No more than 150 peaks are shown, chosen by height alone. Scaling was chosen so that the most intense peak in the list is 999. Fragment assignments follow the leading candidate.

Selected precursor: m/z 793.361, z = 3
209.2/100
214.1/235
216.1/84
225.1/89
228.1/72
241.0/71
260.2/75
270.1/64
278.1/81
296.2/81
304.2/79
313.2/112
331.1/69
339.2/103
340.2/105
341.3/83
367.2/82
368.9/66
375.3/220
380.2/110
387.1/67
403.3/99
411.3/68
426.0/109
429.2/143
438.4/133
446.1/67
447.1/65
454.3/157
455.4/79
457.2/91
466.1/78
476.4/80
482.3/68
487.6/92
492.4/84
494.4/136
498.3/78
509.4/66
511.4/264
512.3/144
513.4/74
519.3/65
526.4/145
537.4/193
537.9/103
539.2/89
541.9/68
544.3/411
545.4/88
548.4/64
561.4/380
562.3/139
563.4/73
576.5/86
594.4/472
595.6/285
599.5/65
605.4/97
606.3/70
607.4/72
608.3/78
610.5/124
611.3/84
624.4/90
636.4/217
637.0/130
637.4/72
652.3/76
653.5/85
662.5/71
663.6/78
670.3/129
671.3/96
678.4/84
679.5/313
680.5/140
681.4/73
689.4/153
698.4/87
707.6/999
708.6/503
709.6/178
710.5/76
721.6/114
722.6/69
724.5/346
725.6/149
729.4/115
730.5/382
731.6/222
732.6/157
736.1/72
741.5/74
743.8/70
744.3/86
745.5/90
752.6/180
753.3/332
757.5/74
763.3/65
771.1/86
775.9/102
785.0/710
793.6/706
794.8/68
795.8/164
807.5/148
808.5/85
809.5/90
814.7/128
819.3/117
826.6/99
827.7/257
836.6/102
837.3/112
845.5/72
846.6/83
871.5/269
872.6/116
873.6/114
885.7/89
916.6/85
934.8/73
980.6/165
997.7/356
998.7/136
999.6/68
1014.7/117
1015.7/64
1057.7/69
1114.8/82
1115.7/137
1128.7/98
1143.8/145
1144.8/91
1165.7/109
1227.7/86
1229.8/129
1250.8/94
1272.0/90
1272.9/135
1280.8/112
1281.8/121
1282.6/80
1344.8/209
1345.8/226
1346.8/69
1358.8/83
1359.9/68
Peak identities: y4 = 454.3; y5 = 511.4; y6 = 610.5; y8 = 826.6; y10 = 997.7; y11 = 1128.7; y13 = 1358.8; y16²⁺ = 836.6; b2 = 209.2; b4 = 367.2; b5 = 438.4; b6 = 537.4; b7 = 594.4; b8 = 707.6; b13 = 1250.8; b19²⁺ = 934.8; y10-NH3 = 980.6; a8 or y13²⁺ = 679.5; b8 M+1 = 708.6; y10 M+1 = 998.7; y13 M+1 = 1359.9
Best candidate: AHGTAVGLPSEDDMGNSEVGHNAL
ID confidence: confident, 99%
Bonds covered: 13 of 23
Observed mass: 2377.061 Da

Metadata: Taxonomy: Arabidopsis thaliana. Sample conditions: genotype: DCS4 overexpression (Flag tag); treatment: immunoprecipitation bait DCS4 (Flag tag). Peptides were generated by digestion with trypsin. Fragment spectra were generated by HCD and measured on Orbitrap Fusion. Fragment masses are of low resolution, good to about 0.5 m/z.